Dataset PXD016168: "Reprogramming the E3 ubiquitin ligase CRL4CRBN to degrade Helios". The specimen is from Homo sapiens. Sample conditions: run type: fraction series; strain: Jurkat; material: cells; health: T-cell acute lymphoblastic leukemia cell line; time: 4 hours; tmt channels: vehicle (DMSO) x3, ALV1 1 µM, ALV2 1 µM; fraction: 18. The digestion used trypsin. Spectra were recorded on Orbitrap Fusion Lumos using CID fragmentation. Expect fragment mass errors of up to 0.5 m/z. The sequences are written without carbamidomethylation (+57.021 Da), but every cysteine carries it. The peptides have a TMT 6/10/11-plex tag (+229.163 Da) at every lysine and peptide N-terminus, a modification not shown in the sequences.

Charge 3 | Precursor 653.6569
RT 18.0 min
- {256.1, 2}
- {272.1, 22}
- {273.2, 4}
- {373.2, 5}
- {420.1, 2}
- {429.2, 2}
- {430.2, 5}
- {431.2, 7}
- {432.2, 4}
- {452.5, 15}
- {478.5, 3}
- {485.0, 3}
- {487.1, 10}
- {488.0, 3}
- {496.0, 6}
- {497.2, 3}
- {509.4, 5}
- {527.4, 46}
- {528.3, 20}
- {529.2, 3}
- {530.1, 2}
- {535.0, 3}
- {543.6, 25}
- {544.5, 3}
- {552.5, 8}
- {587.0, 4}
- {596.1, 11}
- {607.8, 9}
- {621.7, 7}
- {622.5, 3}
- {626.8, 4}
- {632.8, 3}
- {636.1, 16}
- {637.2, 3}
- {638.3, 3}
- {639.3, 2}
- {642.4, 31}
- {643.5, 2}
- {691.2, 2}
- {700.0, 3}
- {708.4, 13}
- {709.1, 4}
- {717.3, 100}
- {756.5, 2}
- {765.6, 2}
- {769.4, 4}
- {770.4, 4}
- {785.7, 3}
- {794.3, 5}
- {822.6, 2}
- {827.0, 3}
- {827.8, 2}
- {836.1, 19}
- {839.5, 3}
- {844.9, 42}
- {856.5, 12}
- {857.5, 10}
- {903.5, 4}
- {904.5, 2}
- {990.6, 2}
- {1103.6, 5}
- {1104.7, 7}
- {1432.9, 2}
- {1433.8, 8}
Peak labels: 272.1 -> y2 +PR | 373.2 -> y3 +T | 430.2 -> y4 +G | 527.4 -> y5 +P | 769.4 -> y7 +NQ | 856.5 -> y8 +S | 431.2 -> b2 +NS | 642.4 -> b4 +PN | 903.5 -> b6 +NM(+15.99) | 452.5 -> b6 2+ | 990.6 -> b7 +S | 1103.6 -> b8 +L | 552.5 -> b8 2+ | 596.1 -> b9 2+ +S | 717.3 -> b11 2+ +NQ | 509.4 -> y5-H2O | 543.6 -> b8-H2O 2+ | 643.5 -> b4 13C | 904.5 -> b6 13C
Leading candidate: NSPNNM(+15.99)SLSNQPGTPR
Confidence: almost certain
Chemical formula: C76[13C]4H132N25[15N]O29S; Calculated mass: 1957.9479 Da; Backbone bonds with an ion: 10 of 15; Protein: Single-stranded DNA-binding protein 2 (SSBP2, P81877); Observed mass: 1957.949 Da; Residues the ladder does not order: N1-S2, P3-N4, N5-M6, N10-Q11, P15-R16